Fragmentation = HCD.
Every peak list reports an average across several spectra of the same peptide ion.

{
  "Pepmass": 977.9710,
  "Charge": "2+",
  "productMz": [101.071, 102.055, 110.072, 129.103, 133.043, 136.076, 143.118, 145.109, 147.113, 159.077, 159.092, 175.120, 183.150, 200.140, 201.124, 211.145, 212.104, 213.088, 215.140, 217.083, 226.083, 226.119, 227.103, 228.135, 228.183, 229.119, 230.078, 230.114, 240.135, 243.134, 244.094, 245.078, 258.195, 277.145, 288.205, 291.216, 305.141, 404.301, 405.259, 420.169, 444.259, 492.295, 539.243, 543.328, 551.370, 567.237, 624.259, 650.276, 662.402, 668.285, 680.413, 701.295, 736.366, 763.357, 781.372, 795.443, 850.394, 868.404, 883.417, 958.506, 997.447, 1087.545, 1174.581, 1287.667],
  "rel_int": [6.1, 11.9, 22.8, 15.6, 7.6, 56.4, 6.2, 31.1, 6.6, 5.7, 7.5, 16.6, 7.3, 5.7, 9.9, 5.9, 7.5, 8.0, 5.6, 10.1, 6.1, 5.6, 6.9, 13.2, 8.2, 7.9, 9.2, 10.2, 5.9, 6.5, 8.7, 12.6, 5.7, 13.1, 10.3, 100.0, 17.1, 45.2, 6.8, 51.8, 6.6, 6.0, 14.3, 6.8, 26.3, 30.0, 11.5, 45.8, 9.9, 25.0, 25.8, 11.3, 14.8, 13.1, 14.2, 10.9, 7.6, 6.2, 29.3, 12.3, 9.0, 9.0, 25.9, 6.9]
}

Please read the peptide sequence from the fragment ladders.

The neutral mass of the precursor (m/z 977.9710, 2+) is 1953.927 Da.

From a start of water plus a proton (19.018), the y ions read from the C-terminal end:
y1 291.216: +272.198 = K(+144.10)
y2 404.301: +113.085 = L/I
y3 551.370: +147.069 = F
y4 680.413: +129.043 = E
y5 795.443: +115.030 = D
y6 958.506: +163.063 = Y
y7 1087.545: +129.039 = E
y8 1174.581: +87.036 = S
y9 1287.667: +113.086 = L/I
Whole peptide (MH+) minus the last y ion: 667.27 = residues left unassigned

From the N-terminus, the b series, with one proton (1.007) as its origin:
b 305.141: +304.134 = a gap (could be C + G, after taking off the terminal +144.10, in either order)
b 420.169: +115.028 = D
b 567.237: +147.068 = F
b 668.285: +101.048 = T
b 781.372: +113.087 = L/I
b 868.404: +87.032 = S
b 997.447: +129.043 = E

From these steps alone: <gap 304.134>DFTLSEYDEFLK(+144.10). I and L are not distinguished.

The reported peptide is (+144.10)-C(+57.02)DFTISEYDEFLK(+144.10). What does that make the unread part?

(+144.10)-C(+57.02) weighs 304.133, for the gap of 304.134.
Whole peptide: calculated 1953.927 Da, measured 1953.927.

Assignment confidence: 0.99
Fragment ions: 102.055 [imm. E], 133.043 [imm. C(cam)], 136.076 [imm. Y], 145.109 [intact tag], 201.124 [internal-IS], 215.140 [internal-TI], 217.083 [internal-SE], 245.078 [internal-DE], 277.145 [a1], 291.216 [y1], 305.141 [b1], 404.301 [y2], 420.169 [b2], 539.243 [a3], 551.370 [y3], 567.237 [b3], 650.276 [b4-H2O], 662.402 [y4-H2O], 668.285 [b4], 680.413 [y4], 763.357 [b5-H2O], 781.372 [b5], 795.443 [y5], 850.394 [b6-H2O], 868.404 [b6], 958.506 [y6], 997.447 [b7], 1087.545 [y7], 1174.581 [y8], 1287.667 [y9]